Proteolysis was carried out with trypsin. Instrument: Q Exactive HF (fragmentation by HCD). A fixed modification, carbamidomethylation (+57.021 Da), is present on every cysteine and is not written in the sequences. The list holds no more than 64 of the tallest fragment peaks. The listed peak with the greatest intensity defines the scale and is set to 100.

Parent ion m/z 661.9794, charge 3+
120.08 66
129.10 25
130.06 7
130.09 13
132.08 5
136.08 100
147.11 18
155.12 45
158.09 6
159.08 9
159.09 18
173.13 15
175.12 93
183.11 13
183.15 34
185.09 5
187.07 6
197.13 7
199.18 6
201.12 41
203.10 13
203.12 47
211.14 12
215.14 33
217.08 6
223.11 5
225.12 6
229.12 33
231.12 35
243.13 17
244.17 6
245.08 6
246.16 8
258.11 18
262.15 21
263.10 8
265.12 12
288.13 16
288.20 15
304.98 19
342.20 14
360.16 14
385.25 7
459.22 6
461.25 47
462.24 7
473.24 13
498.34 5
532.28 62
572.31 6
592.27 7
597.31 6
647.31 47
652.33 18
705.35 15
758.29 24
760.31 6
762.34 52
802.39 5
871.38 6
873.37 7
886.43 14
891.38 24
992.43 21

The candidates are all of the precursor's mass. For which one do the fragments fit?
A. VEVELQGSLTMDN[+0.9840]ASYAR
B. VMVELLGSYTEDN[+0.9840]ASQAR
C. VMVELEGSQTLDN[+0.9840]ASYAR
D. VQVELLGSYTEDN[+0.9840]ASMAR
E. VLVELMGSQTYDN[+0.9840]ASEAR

The peptide is VMVELLGSYTEDN[+0.9840]ASQAR (B).

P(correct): 99%
Labelled peaks:
m/z 136.08: immonium Y
m/z 175.12: y1+
m/z 532.28: y5+
m/z 762.34: y7+
m/z 461.25: y4+
m/z 203.12: a2+
m/z 647.31: y6+
m/z 201.12: internal VE-CO
m/z 231.12: b2+
m/z 229.12: internal VE
m/z 215.14: internal EL-CO
m/z 891.38: y8+
m/z 992.43: y9+
m/z 243.13: internal EL
m/z 360.16: internal MVE
m/z 342.20: internal VEL
m/z 473.24: internal MVEL
m/z 265.12: internal YT
m/z 159.08: internal AS
m/z 246.16: y2+
m/z 873.37: y8-H2O+
m/z 187.07: internal N[+0.9840]A
m/z 225.12: internal EL-H2O
m/z 217.08: internal ED-CO
m/z 158.09: y1-NH3+
m/z 245.08: internal ED
m/z 572.31: b5+
m/z 459.22: b4+